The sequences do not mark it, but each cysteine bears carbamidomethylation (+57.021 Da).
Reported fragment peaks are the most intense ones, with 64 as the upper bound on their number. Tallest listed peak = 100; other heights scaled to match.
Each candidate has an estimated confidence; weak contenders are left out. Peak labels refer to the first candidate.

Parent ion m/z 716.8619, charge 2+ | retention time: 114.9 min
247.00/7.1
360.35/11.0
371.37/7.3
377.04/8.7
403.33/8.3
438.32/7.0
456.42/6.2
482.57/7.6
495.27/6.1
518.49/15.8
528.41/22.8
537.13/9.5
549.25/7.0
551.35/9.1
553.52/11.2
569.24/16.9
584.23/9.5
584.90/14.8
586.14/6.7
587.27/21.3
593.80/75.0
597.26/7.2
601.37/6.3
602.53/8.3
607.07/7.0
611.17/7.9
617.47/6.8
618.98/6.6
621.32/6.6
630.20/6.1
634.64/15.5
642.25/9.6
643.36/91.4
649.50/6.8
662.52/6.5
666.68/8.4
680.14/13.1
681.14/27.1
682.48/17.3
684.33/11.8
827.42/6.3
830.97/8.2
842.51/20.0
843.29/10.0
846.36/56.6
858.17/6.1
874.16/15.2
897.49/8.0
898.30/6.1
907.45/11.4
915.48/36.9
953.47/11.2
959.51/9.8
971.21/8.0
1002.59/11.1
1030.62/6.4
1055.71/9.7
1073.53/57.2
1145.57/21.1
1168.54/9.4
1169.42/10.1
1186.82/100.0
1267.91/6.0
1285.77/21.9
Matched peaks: y2 +VE = 247.00, y3 +L = 360.35, y5 +SA = 518.49, y6 +V = 617.47, y8 +DN = 846.36, y9 +L = 959.51, y10 +A = 1030.62, y11 +D = 1145.57, b4 = 403.33, b6 +AL = 587.27, b9 +DNV = 915.48, b10 +S = 1002.59, b11 +A = 1073.53, b12 +L = 1186.82, b13 +V = 1285.77, b5-H2O = 456.42, b6-H2O = 569.24, b7-H2O = 684.33, b9-H2O = 897.49, b11-H2O = 1055.71, b12-H2O = 1168.54, b13-H2O = 1267.91
Plausible peptides:
#1 STVDALDNVSALVE - firm
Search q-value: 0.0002 | Protein match: Nucleolar protein 58 (nop58, Q9P7S7) | Position in protein: 51-64 | Protein's organism: Schizosaccharomyces pombe | Residues the ladder does not order: S1-V3, D7-N8

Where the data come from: Sample organism: Schizosaccharomyces pombe OY26. Sample conditions: strain: oy26; material: whole cell lysate; extract: in-gel digest with GluC. Protein cleavage by Glu-C. Precursors were fragmented using CID; instrument: LTQ Orbitrap Elite. Low-resolution MS/MS; allow 0.5 m/z on fragment masses.